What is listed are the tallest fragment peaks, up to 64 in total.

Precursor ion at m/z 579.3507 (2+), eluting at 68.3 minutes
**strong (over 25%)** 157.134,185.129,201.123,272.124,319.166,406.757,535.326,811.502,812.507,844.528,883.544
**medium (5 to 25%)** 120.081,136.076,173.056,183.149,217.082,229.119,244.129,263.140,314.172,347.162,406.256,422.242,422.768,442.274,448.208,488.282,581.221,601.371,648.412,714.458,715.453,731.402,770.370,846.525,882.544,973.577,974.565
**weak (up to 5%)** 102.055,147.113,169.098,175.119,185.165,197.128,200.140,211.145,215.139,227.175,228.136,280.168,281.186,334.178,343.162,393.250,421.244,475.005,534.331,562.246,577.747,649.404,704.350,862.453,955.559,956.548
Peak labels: {"immonium E": 102.055, "immonium F": 120.081, "y(1)": 147.113, "a(2)": 157.134, "b(2)": 185.129, "b(3)": 314.172, "y(3)": 422.242, "y(7)++": 422.768, "y(4)": 535.326, "y(5)": 648.412, "y(7)": 844.528, "b(8)": 883.544, "y(8)-H2O": 955.559, "y(8)-NH3": 956.548, "y(8)": 973.577}
Leading candidate: AIEPVILFQK
Probability correct: 0.99
Formula: C56H92N12O14 | Matched intensity: 36% | Source protein: Microtubule-associated protein 1B (Map1b, P15205) | Neutral mass: 1156.687 Da | Residues the ladder does not order: A1-I2, P4-V5

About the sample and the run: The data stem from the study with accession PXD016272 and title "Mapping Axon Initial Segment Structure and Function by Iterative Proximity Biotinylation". Origin (species): Rattus norvegicus. The sample: strain: Sprague-Dawley; material: primary hippocampal neurons; extract: streptavidin pull-down of biotinylated proteins. Protease: trypsin. Precursor fragmentation: HCD.